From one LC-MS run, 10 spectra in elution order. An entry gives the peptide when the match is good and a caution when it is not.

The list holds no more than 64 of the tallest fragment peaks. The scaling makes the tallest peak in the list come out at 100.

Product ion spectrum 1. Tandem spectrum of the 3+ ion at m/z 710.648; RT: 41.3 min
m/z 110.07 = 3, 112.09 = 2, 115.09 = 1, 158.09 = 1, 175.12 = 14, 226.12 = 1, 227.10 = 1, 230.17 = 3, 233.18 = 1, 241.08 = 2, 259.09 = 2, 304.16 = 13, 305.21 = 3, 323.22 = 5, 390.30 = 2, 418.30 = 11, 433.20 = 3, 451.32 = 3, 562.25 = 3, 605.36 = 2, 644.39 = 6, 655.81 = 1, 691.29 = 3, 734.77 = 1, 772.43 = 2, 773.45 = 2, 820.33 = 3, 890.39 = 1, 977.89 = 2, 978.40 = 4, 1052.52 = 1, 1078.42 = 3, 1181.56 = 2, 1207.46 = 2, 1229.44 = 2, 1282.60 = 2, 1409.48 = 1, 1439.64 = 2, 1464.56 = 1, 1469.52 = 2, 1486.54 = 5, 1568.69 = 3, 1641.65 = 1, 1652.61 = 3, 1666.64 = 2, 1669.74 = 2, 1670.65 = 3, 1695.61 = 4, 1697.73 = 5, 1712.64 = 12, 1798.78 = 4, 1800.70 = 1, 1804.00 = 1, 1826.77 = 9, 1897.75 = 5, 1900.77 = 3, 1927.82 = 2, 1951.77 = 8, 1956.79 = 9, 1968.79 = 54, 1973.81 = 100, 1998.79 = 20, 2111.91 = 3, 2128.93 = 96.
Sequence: (tmtpro)-LPEQEEEEEEEEER with a sodium ion in place of a proton (+21.982 Da) (unlocalised)
Estimated confidence: highly likely
Source protein: Protein phosphatase 1F (Ppm1f, Q9WVR7)
Organism: Rattus norvegicus
Neutral mass: 2128.922 Da
Labelled peaks:
y1: 175.12
y2: 304.16
y3: 433.20
y4: 562.25
y5: 691.29
y6: 820.33
y8: 1078.42
y9: 1229.44
y11: 1486.54
y13: 1712.64
b1: 418.30
b3: 644.39
b6: 1052.52
b7: 1181.56
b9: 1439.64
b10: 1568.69
b11: 1697.73
b12: 1826.77
y1-NH3: 158.09
y11-NH3: 1469.52
y11-H2O^2+: 734.77
y13-NH3: 1695.61
a1: 390.30
a11: 1669.74
a12: 1798.78
imm. R-NH3: 112.09
whole tag: 305.21

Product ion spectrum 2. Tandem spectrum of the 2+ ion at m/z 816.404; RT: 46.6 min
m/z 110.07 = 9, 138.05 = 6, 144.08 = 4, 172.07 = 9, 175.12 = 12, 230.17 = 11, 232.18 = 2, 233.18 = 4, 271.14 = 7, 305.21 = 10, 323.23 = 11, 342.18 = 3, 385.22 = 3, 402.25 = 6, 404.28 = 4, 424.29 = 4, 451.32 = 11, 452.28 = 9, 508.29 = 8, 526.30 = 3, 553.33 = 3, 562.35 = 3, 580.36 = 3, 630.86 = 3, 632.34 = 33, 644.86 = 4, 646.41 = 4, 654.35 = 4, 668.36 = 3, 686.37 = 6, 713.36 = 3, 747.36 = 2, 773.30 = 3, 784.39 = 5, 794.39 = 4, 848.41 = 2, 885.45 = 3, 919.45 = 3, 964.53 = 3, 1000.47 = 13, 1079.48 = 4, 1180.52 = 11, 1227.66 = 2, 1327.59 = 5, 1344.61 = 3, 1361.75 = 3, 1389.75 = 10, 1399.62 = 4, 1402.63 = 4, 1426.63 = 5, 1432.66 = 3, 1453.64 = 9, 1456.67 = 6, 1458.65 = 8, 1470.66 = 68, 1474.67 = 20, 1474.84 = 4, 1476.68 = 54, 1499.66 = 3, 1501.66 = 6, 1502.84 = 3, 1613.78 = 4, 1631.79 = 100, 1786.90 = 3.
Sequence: (tmtpro)-FTC(cam)ATDTENIR
Estimated confidence: almost certain
Monoisotopic mass: 1630.7946 Da
Explained intensity: 40%
Backbone bonds with an ion: 9 of 10
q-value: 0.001
Neutral mass: 1630.793 Da
Labelled peaks:
y1: 175.12
y3: 402.25
y5: 632.34
y6: 747.36
y7: 848.41
y8: 919.45
y9: 1079.48
y10: 1180.52
b1: 452.28
b2: 553.33
b3: 713.36
b4: 784.39
b5: 885.45
b6: 1000.47
b9: 1344.61
y3-NH3: 385.22
b9-NH3: 1327.59
a1: 424.29
prec: 1631.79
whole tag: 305.21

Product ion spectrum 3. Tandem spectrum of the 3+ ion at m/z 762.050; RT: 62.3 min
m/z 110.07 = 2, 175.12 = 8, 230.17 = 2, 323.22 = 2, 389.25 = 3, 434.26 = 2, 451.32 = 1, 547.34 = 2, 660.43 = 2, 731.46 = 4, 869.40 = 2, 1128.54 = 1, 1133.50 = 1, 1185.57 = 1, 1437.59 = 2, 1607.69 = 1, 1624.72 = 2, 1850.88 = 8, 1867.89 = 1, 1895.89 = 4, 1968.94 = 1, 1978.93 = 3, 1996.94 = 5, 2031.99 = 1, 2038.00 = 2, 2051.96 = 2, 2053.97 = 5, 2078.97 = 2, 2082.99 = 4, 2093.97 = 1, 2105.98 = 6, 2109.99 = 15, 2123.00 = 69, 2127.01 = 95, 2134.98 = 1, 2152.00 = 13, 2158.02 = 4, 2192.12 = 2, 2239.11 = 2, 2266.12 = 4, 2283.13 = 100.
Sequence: not identified
Neutral mass: 2283.128 Da

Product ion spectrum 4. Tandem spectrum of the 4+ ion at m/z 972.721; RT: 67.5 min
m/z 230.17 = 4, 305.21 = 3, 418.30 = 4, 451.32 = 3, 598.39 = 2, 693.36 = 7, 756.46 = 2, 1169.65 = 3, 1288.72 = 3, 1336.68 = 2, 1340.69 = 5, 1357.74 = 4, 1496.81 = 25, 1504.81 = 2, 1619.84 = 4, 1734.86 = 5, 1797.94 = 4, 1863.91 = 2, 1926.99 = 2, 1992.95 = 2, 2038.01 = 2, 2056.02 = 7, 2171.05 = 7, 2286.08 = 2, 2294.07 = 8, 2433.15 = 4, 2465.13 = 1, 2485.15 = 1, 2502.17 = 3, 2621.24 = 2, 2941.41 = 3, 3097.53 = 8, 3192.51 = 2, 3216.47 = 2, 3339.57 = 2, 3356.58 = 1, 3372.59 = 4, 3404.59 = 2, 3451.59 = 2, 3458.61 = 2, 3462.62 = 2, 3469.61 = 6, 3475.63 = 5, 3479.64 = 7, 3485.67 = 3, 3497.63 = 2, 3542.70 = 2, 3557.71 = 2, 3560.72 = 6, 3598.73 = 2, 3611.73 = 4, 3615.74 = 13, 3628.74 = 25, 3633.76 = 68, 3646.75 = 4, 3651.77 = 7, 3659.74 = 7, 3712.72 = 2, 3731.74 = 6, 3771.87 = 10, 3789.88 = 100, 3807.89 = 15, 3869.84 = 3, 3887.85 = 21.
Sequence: (tmtpro)-IC(cam)DYK(tmtpro)S(ph)FDDEESVDGNRPSSAASAFK(tmtpro)
Estimated confidence: almost certain
Monoisotopic mass: 3886.8543 Da
Explained intensity: 31%
Backbone bonds with an ion: 14 of 25
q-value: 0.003
Source protein: CLIP-associating protein 2 (Clasp2, Q99JD4)
Organism: Rattus norvegicus
Neutral mass: 3886.855 Da
Labelled peaks:
y1: 451.32
y2: 598.39
y4: 756.46
y9: 1169.65
y12: 1496.81
y15: 1797.94
y16: 1926.99
y17: 2056.02
y18: 2171.05
y19: 2286.08
y20: 2433.15
b1: 418.30
b3: 693.36
b5: 1288.72
y17-H2O: 2038.01
y21-H3PO4: 2502.17
y23-H3PO4: 3097.53
y25-H3PO4: 3372.59
b6-H3PO4: 1357.74
b7-H3PO4: 1504.81
b8-H3PO4: 1619.84
b9-H3PO4: 1734.86
b10-H3PO4: 1863.91
b11-H3PO4: 1992.95
b14-H3PO4: 2294.07
b16-H3PO4: 2465.13
b17-H3PO4: 2621.24
b24-H3PO4: 3192.51
b25-H3PO4: 3339.57
prec: 3887.85
whole tag: 305.21

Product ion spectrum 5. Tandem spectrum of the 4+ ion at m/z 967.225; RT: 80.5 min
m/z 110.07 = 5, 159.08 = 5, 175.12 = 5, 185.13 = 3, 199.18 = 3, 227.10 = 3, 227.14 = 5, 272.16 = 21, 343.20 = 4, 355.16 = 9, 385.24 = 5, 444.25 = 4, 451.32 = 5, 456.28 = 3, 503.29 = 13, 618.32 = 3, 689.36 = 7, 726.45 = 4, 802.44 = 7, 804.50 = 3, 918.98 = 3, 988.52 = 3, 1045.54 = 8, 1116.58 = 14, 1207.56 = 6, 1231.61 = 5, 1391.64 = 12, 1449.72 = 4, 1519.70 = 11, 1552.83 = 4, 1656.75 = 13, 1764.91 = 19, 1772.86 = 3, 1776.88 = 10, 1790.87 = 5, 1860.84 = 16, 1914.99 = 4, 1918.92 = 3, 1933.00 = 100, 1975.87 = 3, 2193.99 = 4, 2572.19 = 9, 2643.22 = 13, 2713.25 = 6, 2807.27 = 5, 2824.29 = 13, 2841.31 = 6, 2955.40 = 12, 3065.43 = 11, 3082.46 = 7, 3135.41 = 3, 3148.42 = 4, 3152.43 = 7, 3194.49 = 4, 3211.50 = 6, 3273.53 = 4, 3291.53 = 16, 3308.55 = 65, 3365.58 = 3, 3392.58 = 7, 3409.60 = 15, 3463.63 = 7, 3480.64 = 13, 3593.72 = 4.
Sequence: (tmtpro)-SAIIATPEQLQAAYEDGFHQC(cam)DAGWLADQTVR
Estimated confidence: highly likely
Monoisotopic mass: 3864.8702 Da
Explained intensity: 22%
Backbone bonds with an ion: 14 of 31
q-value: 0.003
Neutral mass: 3864.871 Da
Labelled peaks:
y1: 175.12
y4: 503.29
y5: 618.32
y6: 689.36
y7: 802.44
y8: 988.52
y9: 1045.54
y10: 1116.58
y11: 1231.61
y12: 1391.64
y13: 1519.70
y14: 1656.75
y16: 1860.84
y17: 1975.87
PEQ internal: 355.16
imm. H: 110.07

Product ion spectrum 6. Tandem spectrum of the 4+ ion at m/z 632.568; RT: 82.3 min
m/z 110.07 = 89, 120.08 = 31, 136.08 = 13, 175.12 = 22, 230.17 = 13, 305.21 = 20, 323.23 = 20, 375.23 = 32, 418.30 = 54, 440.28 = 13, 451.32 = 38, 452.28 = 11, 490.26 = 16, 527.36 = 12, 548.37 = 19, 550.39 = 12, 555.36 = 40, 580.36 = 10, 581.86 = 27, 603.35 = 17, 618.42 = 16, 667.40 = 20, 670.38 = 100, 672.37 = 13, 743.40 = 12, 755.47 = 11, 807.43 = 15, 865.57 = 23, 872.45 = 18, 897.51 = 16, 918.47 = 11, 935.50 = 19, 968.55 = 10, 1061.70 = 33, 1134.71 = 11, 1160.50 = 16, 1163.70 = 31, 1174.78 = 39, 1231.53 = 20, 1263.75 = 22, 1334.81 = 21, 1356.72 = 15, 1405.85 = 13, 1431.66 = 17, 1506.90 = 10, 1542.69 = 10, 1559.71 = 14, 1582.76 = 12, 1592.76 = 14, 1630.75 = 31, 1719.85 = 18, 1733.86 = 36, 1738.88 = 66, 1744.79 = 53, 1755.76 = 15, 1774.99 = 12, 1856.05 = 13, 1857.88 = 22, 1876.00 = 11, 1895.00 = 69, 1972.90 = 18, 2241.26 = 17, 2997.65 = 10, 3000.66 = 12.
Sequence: (tmtpro)-LHDINAQMVEDQGFLDSLR with a sodium ion in place of a proton (+21.982 Da); the site is not settled
Estimated confidence: highly likely
Source protein: AP-2 complex subunit beta (Ap2b1, P62944)
Organism: Rattus norvegicus
Neutral mass: 2526.243 Da
Labelled peaks:
y1: 175.12
y3: 375.23
y4: 490.26
y5: 603.35
y7: 807.43
y8: 935.50
y12: 1431.66
y13: 1559.71
y14: 1630.75
y15: 1744.79
y16: 1857.88
y17: 1972.90
b1: 418.30
b2: 555.36
b3: 670.38
b5: 897.51
b6: 968.55
b11: 1592.76
y8-NH3: 918.47
y13-NH3: 1542.69
a2: 527.36
imm. H: 110.07
imm. F: 120.08
whole tag: 305.21

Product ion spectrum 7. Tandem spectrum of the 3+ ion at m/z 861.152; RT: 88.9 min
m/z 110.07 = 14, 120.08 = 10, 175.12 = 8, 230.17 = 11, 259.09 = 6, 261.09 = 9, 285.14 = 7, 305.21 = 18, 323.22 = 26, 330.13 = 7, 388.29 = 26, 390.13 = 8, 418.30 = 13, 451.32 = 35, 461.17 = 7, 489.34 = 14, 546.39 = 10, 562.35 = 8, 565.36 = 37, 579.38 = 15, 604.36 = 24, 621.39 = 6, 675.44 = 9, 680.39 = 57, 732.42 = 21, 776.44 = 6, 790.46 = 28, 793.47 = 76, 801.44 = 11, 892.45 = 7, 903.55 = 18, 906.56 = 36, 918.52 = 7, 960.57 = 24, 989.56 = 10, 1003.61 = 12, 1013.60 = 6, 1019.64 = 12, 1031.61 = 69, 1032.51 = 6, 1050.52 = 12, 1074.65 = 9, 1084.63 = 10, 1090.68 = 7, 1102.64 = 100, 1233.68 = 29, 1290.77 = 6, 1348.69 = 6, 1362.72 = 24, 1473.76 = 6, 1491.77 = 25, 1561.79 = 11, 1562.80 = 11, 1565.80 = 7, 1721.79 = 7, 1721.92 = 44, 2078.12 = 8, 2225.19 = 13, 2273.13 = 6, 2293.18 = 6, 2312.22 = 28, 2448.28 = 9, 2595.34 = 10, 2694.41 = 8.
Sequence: K(tmtpro)IEDLGAAMEEALILDNK(tmtpro)
Estimated confidence: almost certain
Monoisotopic mass: 2580.4330 Da
Explained intensity: 63%
Backbone bonds with an ion: 16 of 17
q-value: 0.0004
Neutral mass: 2580.434 Da
Labelled peaks:
y1: 451.32
y2: 565.36
y3: 680.39
y4: 793.47
y5: 906.56
y6: 1019.64
y7: 1090.68
b2: 546.39
b3: 675.44
b4: 790.46
b5: 903.55
b6: 960.57
b7: 1031.61
b8: 1102.64
b9: 1233.68
b10: 1362.72
b11: 1491.77
b12: 1562.80
y4-NH3: 776.44
b7-H2O: 1013.60
b8-H2O: 1084.63
b11-H2O: 1473.76
a7: 1003.61
a8: 1074.65
EE internal: 259.09
ME internal: 261.09
EEA internal: 330.13
MEE internal: 390.13
AMEE internal: 461.17
whole tag: 305.21

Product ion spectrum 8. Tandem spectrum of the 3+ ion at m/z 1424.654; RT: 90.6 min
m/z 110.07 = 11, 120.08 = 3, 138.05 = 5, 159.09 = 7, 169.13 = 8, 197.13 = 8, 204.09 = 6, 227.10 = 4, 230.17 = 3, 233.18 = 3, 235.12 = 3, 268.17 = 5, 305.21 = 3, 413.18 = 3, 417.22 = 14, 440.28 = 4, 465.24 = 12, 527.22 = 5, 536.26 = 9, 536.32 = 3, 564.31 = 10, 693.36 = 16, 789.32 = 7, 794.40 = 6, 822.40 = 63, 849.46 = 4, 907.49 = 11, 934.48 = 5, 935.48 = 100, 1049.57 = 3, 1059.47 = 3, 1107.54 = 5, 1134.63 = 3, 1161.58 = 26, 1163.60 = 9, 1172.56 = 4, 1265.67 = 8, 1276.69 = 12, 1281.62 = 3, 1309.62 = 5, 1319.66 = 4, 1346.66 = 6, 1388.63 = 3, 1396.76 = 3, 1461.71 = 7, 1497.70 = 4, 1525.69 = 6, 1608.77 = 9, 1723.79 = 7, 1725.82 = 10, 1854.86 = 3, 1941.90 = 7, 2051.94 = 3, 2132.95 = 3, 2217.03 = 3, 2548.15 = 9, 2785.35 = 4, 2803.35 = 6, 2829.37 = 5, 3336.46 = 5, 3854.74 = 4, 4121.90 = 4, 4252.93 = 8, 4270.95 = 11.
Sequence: (tmtpro)-C(cam)VEELPEWNFDGSSTFQSEGSNSDMYLHPVAMFR selected as M+1
Estimated confidence: highly likely
Monoisotopic mass: 4269.9043 Da
Explained intensity: 61%
Backbone bonds with an ion: 9 of 33
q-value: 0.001
Neutral mass: 4270.940 Da (M+1 peak)
Labelled peaks:
b1: 465.24
b2: 564.31
b3: 693.36
b4: 822.40
b5: 935.48
b7: 1161.58
b9: 1461.71
b10: 1608.77
b11: 1723.79
a2: 536.32
a4: 794.40
a5: 907.49
PV-CO internal: 169.13
PV internal: 197.13
PE internal: 227.10
HP internal: 235.12
PVA internal: 268.17
PEW internal: 413.18
PEWN internal: 527.22
PEWNFD internal: 789.32
imm. H: 110.07
imm. F: 120.08
imm. W: 159.09
whole tag: 305.21

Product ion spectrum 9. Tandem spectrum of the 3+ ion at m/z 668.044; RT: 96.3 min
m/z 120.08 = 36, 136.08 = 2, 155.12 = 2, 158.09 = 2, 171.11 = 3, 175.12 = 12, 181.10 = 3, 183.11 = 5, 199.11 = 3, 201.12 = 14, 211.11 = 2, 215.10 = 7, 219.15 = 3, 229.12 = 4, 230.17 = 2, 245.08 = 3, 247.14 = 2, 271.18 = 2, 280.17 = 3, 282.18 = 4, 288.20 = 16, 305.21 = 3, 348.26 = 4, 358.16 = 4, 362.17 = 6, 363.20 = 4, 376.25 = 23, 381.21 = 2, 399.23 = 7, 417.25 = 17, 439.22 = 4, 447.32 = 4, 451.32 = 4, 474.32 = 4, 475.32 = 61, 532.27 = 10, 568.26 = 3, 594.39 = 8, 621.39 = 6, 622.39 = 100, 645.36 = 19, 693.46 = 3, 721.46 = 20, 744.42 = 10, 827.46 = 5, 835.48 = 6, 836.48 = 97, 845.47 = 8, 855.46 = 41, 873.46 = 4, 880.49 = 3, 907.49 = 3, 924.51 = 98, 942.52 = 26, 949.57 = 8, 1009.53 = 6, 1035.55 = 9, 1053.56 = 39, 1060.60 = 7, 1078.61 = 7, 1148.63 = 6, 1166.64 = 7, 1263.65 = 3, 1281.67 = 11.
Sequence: (tmtpro)-AVFVDLEPT(-h2o)VIDEIR
Estimated confidence: more likely than not
Neutral mass: 2001.110 Da
Labelled peaks:
y1: 175.12
y2: 288.20
y3: 417.25
y4: 532.27
y5: 645.36
y6: 744.42
y7: 827.46
y8: 924.51
y9: 1053.56
y10: 1166.64
y11: 1281.67
b1: 376.25
b2: 475.32
b3: 622.39
b4: 721.46
b5: 836.48
b6: 949.57
b7: 1078.61
y1-NH3: 158.09
y2-NH3: 271.18
y3-H2O: 399.23
y8-NH3: 907.49
y9-H2O: 1035.55
y10-H2O: 1148.63
y11-H2O: 1263.65
b7-H2O: 1060.60
a1: 348.26
a2: 447.32
a3: 594.39
a4: 693.46
T(-h2o)V-CO internal: 155.12
PT(-h2o) internal: 181.10
T(-h2o)V internal: 183.11
DL-CO internal: 201.12
VD internal: 215.10
VF-CO internal: 219.15
DL internal: 229.12
DE internal: 245.08
VF internal: 247.14
PT(-h2o)V internal: 280.17
DLE internal: 358.16
FVD internal: 362.17
imm. F: 120.08
whole tag: 305.21

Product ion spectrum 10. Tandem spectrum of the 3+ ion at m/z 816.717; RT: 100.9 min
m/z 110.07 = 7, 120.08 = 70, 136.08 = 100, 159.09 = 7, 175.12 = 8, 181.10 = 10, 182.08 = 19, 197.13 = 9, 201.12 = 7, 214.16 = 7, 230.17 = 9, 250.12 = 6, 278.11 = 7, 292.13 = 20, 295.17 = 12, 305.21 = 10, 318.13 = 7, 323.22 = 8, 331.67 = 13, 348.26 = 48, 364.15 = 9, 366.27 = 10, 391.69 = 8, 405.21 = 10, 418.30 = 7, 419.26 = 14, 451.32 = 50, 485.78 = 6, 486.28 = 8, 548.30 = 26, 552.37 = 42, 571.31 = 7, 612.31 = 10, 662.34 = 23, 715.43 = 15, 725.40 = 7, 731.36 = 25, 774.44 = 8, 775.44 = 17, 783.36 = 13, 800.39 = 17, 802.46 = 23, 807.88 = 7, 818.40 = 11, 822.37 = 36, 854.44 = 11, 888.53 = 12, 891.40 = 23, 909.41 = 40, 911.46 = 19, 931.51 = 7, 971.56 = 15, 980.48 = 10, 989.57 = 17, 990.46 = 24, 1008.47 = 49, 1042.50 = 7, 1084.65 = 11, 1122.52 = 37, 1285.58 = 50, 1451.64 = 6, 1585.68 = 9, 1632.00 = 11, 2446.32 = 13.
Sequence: (tmtpro)-NENC(cam)SVNYTTDFIYQLY
Estimated confidence: almost certain
Monoisotopic mass: 2447.1276 Da
Explained intensity: 53%
Backbone bonds with an ion: 10 of 16
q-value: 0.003
Source protein: ATP-dependent 6-phosphofructokinase, platelet type (Pfkp, P47860)
Organism: Rattus norvegicus
Neutral mass: 2447.129 Da
Labelled peaks:
y1: 182.08
y2: 295.17
b1: 419.26
b2: 548.30
b3: 662.34
b4: 822.37
b5: 909.41
b6: 1008.47
b7: 1122.52
b8: 1285.58
y3-H2O: 405.21
b5-H2O: 891.40
b6-H2O: 990.46
b11-NH3: 1585.68
a6: 980.48
NY-CO internal: 250.12
NY internal: 278.11
YQ internal: 292.13
TTD internal: 318.13
TDF internal: 364.15
imm. F: 120.08
imm. Y: 136.08
whole tag: 305.21

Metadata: The sample originates from Rattus norvegicus. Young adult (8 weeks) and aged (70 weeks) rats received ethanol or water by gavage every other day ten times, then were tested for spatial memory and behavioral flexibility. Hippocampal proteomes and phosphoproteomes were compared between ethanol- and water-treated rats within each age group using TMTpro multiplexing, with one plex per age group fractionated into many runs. Experimental condition: material: hippocampus; time: young adult (8 weeks old at start); tmt mix: ethanol gavage and water gavage rats; fraction: 21. Enzyme used for proteolysis: trypsin. Mass spectrometer: Q Exactive HF.